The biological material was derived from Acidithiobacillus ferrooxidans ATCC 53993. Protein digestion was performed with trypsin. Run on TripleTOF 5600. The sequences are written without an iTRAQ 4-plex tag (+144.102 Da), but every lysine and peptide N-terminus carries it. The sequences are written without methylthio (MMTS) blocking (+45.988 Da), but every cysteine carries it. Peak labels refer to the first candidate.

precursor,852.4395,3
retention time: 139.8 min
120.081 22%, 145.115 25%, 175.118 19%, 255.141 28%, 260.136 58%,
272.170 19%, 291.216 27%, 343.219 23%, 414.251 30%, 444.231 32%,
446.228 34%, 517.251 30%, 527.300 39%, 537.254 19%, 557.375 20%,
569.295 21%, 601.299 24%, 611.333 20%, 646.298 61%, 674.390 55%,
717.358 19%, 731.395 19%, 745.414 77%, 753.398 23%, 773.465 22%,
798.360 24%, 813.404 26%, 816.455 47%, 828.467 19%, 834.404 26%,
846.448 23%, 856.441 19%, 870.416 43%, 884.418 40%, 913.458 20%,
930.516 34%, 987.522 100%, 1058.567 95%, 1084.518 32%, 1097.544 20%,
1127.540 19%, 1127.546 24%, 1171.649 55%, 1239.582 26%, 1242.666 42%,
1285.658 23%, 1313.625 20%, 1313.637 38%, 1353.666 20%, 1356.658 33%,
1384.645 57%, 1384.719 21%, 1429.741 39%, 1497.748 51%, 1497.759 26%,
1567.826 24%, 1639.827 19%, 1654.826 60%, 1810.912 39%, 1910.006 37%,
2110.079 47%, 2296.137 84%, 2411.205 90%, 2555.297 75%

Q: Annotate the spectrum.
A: 175.118: y1 +R, 272.170: y2 +P, 414.251: y4 +AA, 674.390: y6 +FI, 816.455: y8 +AA, 930.516: y9 +N, 987.522: y10 +G, 1058.567: y11 +A, 1171.649: y12 +L, 1242.666: y13 +A, 1910.006: y18, 2110.079: y20 +AE, 260.136: b1 +D, 517.251: b3 +WA, 646.298: b4 +E, 1127.546: b8, 1313.637: b9 +W, 1384.645: b10 +A, 1497.759: b11 +L, 813.404: b13²⁺ +AG, 870.416: b14²⁺ +N, 1810.912: b15 +A, 255.141: y2-NH3, 884.418: b6-NH3, 846.448: p-H2O³⁺, 2555.297: p, 120.081: imm(F)

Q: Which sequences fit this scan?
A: DWAEVRPEWALAGNAAFIAAPR
How sure: very high, 99%